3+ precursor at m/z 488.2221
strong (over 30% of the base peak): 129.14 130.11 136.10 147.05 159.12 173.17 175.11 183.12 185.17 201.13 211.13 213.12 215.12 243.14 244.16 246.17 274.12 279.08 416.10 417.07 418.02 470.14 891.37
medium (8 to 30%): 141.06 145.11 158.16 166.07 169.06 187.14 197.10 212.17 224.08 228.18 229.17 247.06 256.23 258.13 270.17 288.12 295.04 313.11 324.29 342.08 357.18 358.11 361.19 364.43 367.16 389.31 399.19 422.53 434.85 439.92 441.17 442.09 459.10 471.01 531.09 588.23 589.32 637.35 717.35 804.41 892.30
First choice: EYESKS(+79.97)LEELR - tentative; else EYES(+79.97)KSLEELR - speculative; else EY(+79.97)ESKSLEELR - speculative
Protein: Nuclear pore complex protein Nup98-Nup96 (Nup98, Q6PFD9)
Location: 194-204
Taxon: Mus musculus
Fragment assignments, taking the likeliest candidate:
* 175.11 = y(1)
* 288.12 = y(2)
* 417.07 = y(3)
* 637.35 = b(5)
* 804.41 = b(6)
* 459.10 = b(7)++
* 588.23 = b(9)++
* 158.16 = y(1)-NH3
* 270.17 = y(2)-H2O
* 399.19 = y(3)-H2O
* 136.10 = immonium Y

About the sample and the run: The sample was sourced from Mus musculus. MS used: Orbitrap Fusion Lumos. MS2 resolution: low (0.5 m/z tolerance).